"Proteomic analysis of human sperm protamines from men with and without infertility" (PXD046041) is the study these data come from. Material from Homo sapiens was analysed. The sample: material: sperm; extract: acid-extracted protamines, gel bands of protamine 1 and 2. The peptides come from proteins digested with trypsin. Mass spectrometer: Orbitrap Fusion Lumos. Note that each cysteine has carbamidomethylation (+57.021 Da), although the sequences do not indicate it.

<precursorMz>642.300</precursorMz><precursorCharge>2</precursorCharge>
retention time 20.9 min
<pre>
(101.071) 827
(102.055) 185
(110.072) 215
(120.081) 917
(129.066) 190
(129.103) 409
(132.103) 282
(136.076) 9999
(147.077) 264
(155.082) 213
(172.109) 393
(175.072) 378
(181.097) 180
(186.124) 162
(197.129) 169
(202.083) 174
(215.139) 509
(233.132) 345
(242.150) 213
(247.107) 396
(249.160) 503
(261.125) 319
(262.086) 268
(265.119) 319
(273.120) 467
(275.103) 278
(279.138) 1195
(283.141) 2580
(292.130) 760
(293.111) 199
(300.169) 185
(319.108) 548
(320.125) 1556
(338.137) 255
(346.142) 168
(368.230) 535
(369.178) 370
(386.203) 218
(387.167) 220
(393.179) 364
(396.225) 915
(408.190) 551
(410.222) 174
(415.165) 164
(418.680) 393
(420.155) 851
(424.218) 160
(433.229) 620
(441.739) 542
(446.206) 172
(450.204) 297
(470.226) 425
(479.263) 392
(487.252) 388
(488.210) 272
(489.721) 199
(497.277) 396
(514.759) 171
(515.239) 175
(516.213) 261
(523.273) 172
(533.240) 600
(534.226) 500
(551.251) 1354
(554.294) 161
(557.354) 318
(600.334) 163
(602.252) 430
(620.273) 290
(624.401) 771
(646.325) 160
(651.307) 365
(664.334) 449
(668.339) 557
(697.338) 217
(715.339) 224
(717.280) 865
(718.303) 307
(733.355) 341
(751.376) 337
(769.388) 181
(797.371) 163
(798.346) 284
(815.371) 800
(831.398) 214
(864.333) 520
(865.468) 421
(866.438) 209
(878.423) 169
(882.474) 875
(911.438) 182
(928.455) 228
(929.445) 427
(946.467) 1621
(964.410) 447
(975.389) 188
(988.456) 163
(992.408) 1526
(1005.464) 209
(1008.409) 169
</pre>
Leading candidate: SSYPGQITGNM[Oxidation]I
Assignment confidence: near certain, 99%
Close rivals: nothing close
Share of listed intensity explained: 60% | Bond coverage: 8 of 11 | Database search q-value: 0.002 | Protein match: Trypsin (P00761) | Protein positions: 158-169 | Taxon: Sus scrofa | Residues whose order the peaks leave open: P4-Q6
Labelled peaks:
101.071	immonium Q
132.103	y1
136.076	immonium Y
147.077	a2
155.082	internal PG
175.072	b2
215.139	y2-CH4SO
242.150	internal QI
261.125	y2-H2O
262.086	internal NM[Oxidation]
273.120	internal TGN
279.138	y2
283.141	internal PGQ
319.108	internal GNM[Oxidation]
320.125	b3-H2O
338.137	b3
386.203	y4-CH4SO
393.179	y3
396.225	internal PGQI
420.155	internal TGNM[Oxidation]
446.206	internal YPGQ
450.204	y4
487.252	y5-CH4SO
497.277	internal PGQIT
533.240	y5-H2O
534.226	y5-NH3
551.251	y5
554.294	internal PGQITG
600.334	y6-CH4SO
602.252	b6-H2O
620.273	b6
646.325	y6-H2O
664.334	y6
715.339	b7-H2O
733.355	b7
831.398	y8-H2O
882.474	y9-CH4SO
928.455	y9-H2O
929.445	y9-NH3
946.467	y9
988.456	b10-NH3
1005.464	b10